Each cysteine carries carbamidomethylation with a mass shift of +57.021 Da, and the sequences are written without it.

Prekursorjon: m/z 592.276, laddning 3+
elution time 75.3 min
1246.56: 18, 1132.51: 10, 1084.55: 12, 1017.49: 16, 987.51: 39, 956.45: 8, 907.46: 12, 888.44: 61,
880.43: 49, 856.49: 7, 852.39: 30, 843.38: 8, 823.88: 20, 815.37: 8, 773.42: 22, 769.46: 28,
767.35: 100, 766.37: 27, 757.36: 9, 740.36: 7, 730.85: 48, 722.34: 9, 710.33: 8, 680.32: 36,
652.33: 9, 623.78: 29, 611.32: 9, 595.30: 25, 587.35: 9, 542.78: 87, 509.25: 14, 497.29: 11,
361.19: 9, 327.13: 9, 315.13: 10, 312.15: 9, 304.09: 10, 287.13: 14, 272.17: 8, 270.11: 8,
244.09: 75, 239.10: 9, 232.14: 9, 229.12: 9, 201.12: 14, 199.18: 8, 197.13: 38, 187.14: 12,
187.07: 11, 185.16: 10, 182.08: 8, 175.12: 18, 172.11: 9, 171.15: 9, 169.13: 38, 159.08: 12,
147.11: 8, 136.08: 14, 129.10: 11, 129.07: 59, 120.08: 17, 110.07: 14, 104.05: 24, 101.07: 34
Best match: AGDATINDHLGDAYWR
Confidence: firm
Runners-up: none
Molecular formula: C77H111N23O26
Calculated mass: 1773.8071 Da
Share of listed intensity explained: 55%
Bond coverage: 14 of 15
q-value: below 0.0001
Annotated peaks: 175.12 = y1, 361.19 = y2, 595.30 = y4, 710.33 = y5, 767.35 = y6, 880.43 = y7, 1017.49 = y8, 509.25 = y8²⁺, 1132.51 = y9, 1246.56 = y10, 623.78 = y10²⁺, 680.32 = y11²⁺, 730.85 = y12²⁺, 766.37 = y13²⁺, 823.88 = y14²⁺, 852.39 = y15²⁺, 129.07 = b2, 244.09 = b3, 315.13 = b4, 722.34 = y12-NH3²⁺, 757.36 = y13-H2O²⁺, 815.37 = y14-NH3²⁺, 843.38 = y15-H2O²⁺, 101.07 = a2, 287.13 = a4, 159.08 = internal DA-CO, 187.07 = internal DA, 110.07 = H immonium, 136.08 = Y immonium
Probably co-isolated: VPVDGELLEGR/2 at m/z 592.32, with 197.13 = b2, 232.14 = y2, 587.35 = y5, 773.42 = y7, 888.44 = y8, 987.51 = y9

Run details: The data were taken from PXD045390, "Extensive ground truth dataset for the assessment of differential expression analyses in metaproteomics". Digestion of the proteins employed trypsin. Instrument: Orbitrap Exploris 480, HCD.